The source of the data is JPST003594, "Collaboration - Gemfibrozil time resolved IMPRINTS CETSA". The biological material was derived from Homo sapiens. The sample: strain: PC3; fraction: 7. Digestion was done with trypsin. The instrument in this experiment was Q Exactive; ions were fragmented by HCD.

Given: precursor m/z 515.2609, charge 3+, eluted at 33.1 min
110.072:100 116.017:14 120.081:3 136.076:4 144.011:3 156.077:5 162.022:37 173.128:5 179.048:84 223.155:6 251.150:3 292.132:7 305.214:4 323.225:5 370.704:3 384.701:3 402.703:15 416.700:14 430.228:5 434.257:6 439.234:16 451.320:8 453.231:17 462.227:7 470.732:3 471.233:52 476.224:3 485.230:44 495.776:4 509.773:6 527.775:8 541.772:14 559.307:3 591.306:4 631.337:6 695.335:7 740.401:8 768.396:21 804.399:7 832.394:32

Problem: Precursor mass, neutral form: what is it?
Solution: Multiplying (m/z − 1.00728) by 3 gives a neutral mass of 1542.761 Da.

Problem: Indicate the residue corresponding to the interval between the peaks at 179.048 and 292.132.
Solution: That is a gap of 113.084, so it matches leucine or isoleucine (L/I) (residue mass 113.084).

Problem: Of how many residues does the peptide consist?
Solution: Residue count: 11.

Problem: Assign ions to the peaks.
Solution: 179.048: y1+ +C[+57.0215], 292.132: y2+ +L, 434.257: b1+ +[+304.2071]-E, 695.335: b4+ +M[+15.9949]GG, 832.394: b5+ +H, 416.700: b5++, 485.230: b6++ +H, 541.772: b7++ +I, 591.306: b8++ +V, 631.337: b4-CH4SO+, 768.396: b5-CH4SO+, 476.224: b6-H2O++, 804.399: a5+, 223.155: int HI-CO, 251.150: int HI, 110.072: Imm-H, 305.214: cleaved tag

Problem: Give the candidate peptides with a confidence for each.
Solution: [+304.2071]-EM[+15.9949]GGHHIVALC[+57.0215] (very strong)

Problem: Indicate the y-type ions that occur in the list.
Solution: y1 and y2.

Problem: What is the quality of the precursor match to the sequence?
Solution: Calc. m/z 515.2609, error +0.1 ppm.